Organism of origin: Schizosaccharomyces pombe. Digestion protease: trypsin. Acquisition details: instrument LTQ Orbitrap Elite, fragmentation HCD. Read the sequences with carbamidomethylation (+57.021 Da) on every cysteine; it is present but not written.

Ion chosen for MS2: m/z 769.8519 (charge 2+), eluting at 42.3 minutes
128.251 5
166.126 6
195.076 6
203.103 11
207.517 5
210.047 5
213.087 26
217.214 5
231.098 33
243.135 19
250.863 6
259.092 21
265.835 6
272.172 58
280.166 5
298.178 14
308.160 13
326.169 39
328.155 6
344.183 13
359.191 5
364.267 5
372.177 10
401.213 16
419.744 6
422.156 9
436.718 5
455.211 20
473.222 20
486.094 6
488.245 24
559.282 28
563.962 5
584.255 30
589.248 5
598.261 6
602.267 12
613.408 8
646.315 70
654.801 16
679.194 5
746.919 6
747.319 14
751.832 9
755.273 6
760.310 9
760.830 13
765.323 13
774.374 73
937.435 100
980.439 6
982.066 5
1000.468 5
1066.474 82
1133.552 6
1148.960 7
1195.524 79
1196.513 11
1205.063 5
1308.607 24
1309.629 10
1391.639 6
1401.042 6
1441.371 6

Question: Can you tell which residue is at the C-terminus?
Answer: R (arginine).

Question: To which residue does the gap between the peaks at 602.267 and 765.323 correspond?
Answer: Here the gap is 163.056, a match for tyrosine (Y) with its residue mass of 163.063.

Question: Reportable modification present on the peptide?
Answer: No, none to report.

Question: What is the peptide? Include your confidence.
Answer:
* ETIEEYQSASEPR, confident

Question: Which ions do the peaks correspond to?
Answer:
y2 272.172
y3 401.213
y4 488.245
y5 559.282
y6 646.315
y7 774.374
y8 937.435
y9 1066.474
y10 1195.524
y10²⁺ 598.261
y11 1308.607
y11²⁺ 654.801
b2 231.098
b3 344.183
b4 473.222
b5 602.267
b6 765.323
y10-H2O²⁺ 589.248
y12-H2O 1391.639
b2-H2O 213.087
b3-H2O 326.169
b4-H2O 455.211
b5-H2O 584.255
b6-H2O 747.319
a2 203.103
internal IE 243.135
internal EE 259.092
internal IEE 372.177
internal EEY 422.156

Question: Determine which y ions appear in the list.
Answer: y2, y3, y4, y5, y6, y7, y8, y9, y10 and y11.

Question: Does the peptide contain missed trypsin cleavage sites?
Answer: None were missed.